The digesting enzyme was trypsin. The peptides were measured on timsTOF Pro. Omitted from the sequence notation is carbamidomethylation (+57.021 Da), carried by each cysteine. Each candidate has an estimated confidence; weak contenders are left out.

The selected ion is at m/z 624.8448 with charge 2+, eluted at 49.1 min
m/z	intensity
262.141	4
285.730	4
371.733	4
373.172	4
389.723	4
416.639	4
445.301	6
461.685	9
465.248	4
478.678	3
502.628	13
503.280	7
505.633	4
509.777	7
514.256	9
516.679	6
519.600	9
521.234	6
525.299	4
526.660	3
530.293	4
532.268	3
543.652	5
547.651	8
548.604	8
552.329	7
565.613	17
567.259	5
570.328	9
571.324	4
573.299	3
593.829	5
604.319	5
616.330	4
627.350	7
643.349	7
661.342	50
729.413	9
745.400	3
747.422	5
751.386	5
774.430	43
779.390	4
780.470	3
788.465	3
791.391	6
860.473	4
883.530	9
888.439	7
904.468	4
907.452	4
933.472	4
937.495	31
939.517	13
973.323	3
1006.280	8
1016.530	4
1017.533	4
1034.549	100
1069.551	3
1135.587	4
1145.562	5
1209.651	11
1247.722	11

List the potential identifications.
{"LTPYLGTLQDK": "99%"}

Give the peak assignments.
y2 at 262.141; y4 at 503.280; y5 at 604.319; y6 at 661.342; y7 at 774.430; y8 at 937.495; y9 at 1034.549; y10 at 1135.587; y3-NH3 at 373.172; y6-H2O at 643.349; y9-H2O at 1016.530; y9-NH3 at 1017.533; b5-H2O at 570.328; b6-H2O at 627.350; parent-NH3++ at 616.330

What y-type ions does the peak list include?
y2, y4, y5, y6, y7, y8, y9 and y10.

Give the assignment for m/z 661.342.
It is y6 at m/z 661.342: the last 6 residues (GTLQDK), charge 1+.